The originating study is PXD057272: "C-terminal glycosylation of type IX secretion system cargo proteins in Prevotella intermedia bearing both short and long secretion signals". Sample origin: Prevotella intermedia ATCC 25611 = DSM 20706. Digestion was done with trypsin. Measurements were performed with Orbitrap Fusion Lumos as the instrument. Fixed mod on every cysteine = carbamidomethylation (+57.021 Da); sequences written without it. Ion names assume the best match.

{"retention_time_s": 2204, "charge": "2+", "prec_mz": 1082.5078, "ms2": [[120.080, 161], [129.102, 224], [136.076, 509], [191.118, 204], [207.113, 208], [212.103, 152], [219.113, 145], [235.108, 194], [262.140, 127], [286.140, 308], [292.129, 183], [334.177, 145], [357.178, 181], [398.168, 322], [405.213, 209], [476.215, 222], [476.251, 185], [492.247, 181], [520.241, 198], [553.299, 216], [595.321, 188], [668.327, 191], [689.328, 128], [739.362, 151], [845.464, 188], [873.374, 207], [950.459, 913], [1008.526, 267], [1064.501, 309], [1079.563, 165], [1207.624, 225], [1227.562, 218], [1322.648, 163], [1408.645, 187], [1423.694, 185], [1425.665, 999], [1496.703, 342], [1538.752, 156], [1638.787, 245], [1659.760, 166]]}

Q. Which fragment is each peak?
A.
595.32 → y5
845.46 → y7
1008.53 → y8
1079.56 → y9
1207.62 → y10
1322.65 → y11
1423.69 → y12
1638.79 → y14
235.11 → b2
398.17 → b3
207.11 → a2
120.08 → imm. F
136.08 → imm. Y

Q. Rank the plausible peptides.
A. SFYQTNTDQAYHLYSVAR
ID confidence: 0.99